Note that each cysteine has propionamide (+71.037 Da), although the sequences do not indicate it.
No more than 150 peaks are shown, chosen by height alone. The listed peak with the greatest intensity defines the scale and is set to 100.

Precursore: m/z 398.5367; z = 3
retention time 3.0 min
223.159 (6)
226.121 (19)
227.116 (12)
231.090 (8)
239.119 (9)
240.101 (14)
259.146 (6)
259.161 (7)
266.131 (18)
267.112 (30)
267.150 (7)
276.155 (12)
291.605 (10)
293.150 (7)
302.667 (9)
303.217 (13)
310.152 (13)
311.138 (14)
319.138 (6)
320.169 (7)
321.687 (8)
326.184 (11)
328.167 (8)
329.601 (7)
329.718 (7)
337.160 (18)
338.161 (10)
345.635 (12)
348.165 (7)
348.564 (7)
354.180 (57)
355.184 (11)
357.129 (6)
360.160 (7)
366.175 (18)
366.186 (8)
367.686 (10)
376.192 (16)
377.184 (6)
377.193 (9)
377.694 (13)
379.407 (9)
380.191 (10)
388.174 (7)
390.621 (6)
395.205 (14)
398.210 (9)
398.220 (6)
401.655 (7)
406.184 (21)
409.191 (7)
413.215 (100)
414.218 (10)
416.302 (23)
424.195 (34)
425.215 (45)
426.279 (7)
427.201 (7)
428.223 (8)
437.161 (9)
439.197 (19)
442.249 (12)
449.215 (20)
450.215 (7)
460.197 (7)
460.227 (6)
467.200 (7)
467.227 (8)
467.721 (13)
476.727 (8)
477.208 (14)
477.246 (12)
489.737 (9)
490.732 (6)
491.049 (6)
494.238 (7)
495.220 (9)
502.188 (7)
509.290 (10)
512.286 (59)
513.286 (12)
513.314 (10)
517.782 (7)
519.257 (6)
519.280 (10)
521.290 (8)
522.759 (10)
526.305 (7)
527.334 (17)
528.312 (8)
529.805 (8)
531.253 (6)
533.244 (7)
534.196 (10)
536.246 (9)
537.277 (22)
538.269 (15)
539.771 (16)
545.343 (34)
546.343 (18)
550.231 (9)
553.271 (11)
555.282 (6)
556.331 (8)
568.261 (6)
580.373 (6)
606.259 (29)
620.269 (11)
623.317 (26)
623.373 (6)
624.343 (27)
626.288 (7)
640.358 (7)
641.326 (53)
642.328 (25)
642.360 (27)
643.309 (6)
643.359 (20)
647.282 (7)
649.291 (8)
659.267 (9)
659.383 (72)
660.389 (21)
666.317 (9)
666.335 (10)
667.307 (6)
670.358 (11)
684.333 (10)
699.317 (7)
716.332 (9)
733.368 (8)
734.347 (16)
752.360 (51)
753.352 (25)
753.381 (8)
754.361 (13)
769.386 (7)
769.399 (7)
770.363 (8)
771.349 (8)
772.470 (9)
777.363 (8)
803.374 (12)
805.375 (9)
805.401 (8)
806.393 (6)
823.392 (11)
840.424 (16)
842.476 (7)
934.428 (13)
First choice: PQQAQEVHEK
Reliability: 0.99
Monoisotopic mass: 1192.5836 Da; Mass error: +3.9 ppm; Intensity explained: 30%; Backbone bonds with an ion: 8 of 9; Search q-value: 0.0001; Protein: Triosephosphate isomerase (TPI1, P60174); Specificity: one end was not made by the enzyme; Order not shown by the fragments: E9-K10
Assigned peaks: 226.121: b2+; 276.155: y2+; 326.184: a3+; 354.180: b3+; 355.184: b3+ isotope; 366.186: y9+++; 376.192: y6-H2O++; 395.205: y3-H2O+; 413.215: y3+; 414.218: y3+ isotope; 425.215: b4+; 494.238: int. QEVH; 495.220: int. EVHE; 512.286: y4+; 513.286: y4+ isotope; 536.246: b5-NH3+; 539.771: y9-H2O++; 553.271: b5+; 623.317: y5-H2O+; 641.326: y5+; 642.328: y5+ isotope; 752.360: y6-NH3+; 769.386: y6+; 823.392: y7-NH3+; 840.424: y7+

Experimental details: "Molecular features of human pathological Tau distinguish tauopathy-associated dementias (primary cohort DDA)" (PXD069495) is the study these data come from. Taxonomy: Homo sapiens. Experimental condition: material: cerebral cortex; clinical group: Alzheimer disease; extract: sarkosyl-insoluble fraction. Protease: trypsin. The instrument was timsTOF Pro.